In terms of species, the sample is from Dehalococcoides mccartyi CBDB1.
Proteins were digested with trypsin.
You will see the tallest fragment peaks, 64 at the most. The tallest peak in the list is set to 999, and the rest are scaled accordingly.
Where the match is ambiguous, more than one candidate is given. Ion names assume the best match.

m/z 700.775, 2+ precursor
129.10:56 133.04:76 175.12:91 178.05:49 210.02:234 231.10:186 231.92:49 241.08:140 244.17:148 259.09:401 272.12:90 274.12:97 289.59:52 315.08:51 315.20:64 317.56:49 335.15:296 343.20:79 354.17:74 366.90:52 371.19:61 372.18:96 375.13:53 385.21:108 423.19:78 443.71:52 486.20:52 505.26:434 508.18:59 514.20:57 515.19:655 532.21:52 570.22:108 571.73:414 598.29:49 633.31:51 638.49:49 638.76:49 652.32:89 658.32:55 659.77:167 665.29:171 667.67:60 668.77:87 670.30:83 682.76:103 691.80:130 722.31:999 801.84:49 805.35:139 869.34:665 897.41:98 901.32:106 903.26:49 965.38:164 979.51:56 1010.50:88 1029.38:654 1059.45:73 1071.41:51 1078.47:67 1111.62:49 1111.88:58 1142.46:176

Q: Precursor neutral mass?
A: Computed: 1399.535 Da. Method: (m/z − 1.00728) × 2.

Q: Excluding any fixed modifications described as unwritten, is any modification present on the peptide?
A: Yes. Modification entry: carbamidomethylation on C4, oxidation on M5, carbamidomethylation on C7 and carbamidomethylation on C10.

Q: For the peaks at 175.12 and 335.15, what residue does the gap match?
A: The residue matching the gap of 160.03 is cysteine (C) with carbamidomethylation, residue mass 160.03.

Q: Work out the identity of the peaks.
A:
| m/z | ion |
|---|---|
| 175.12 | y_1+ +R |
| 335.15 | y_2+ +C(+57.02) |
| 505.26 | y_4+ +GL |
| 665.29 | y_5+ +C(+57.02) |
| 722.31 | y_6+ +G |
| 869.34 | y_7+ +M(+15.99) |
| 1029.38 | y_8+ +C(+57.02) |
| 515.19 | y_8++ |
| 1142.46 | y_9+ +L |
| 571.73 | y_9++ |
| 259.09 | b_2+ +EE |
| 372.18 | b_3+ +L |
| 532.21 | b_4+ +C(+57.02) |
| 805.35 | y_7-CH4SO+ |
| 965.38 | y_8-CH4SO+ |
| 241.08 | b_2-H2O+ |
| 354.17 | b_3-H2O+ |
| 514.20 | b_4-H2O+ |
| 231.10 | a_2+ |
| 668.77 | parent-CH4SO++ |
| 274.12 | LC(+57.02) internal |
| 133.04 | imm(C(cam)) |

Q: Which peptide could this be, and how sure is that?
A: EELC(+57.02)M(+15.99)GC(+57.02)GLC(+57.02)R 0.99